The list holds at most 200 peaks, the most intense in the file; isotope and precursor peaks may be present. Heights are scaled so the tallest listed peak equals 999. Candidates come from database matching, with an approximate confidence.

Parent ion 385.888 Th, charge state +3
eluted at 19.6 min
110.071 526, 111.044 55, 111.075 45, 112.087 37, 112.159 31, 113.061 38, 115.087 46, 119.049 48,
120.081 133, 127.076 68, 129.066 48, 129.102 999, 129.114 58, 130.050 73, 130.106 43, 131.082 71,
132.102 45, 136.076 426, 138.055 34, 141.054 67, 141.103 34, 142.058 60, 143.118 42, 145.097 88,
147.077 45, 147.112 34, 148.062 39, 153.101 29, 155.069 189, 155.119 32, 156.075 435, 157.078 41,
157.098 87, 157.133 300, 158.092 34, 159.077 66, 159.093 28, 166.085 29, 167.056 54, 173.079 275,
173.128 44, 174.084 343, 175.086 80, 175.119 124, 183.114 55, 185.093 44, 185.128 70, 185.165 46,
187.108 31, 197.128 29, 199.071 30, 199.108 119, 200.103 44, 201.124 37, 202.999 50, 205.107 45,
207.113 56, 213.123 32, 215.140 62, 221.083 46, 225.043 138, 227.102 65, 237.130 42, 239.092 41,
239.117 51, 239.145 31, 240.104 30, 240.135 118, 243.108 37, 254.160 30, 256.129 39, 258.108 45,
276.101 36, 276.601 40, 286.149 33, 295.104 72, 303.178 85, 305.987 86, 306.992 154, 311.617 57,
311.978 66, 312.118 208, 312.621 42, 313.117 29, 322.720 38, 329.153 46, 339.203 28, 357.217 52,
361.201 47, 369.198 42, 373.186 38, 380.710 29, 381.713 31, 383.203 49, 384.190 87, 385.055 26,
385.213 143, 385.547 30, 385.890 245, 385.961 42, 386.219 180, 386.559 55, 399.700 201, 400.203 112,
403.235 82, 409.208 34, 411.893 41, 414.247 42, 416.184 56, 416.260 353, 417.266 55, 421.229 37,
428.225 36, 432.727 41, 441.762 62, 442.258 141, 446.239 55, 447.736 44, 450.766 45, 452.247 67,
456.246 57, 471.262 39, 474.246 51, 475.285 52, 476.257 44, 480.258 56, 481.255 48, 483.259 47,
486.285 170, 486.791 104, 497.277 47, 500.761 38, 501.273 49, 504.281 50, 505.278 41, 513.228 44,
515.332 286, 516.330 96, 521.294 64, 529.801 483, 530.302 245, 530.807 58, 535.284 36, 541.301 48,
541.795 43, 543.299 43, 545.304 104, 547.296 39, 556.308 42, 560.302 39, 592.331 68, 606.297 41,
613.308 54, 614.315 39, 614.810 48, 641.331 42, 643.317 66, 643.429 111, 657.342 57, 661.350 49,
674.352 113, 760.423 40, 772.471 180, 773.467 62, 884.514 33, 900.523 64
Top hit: PSAQEKVLQR (99%)
Modifications: none; Calculated monoisotopic mass: 1154.6408 Da; Intensity explained: 24%; Protein match: 2',5'-phosphodiesterase 12 (PDE12, Q6L8Q7); Position in protein: 422-431; Species: Homo sapiens; Precursor neutral mass: 1154.642 Da
Peak assignments:
y1	175.119
y2	303.178
y3	416.260
y4	515.332
y5	643.429
y6	772.471
y7	900.523
y7 2+	450.766
y8 2+	486.285
y9 2+	529.801
b2	185.093
b3	256.129
b4	384.190
b5	513.228
b6	641.331
y1-NH3	158.092
y2-NH3	286.149
y7-H2O 2+	441.762
y7-NH3 2+	442.258
y9-NH3 2+	521.294
a2	157.098
p 3+	385.890
int(EKV-H2O)	339.203
int(EKV)	357.217
immonium R-NH3	112.087
immonium R	129.114
y3 isotope	417.266
y9 2+ isotope	530.302
y9 2+ 2nd isotope	530.807

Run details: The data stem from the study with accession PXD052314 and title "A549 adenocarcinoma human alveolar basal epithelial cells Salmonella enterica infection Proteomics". Organisms in this study: Escherichia coli and Homo sapiens. Sample details: strain: A549; material: cells. Prep note: protease digestion skipped. Which instrument and fragmentation? Orbitrap Exploris 480 and HCD.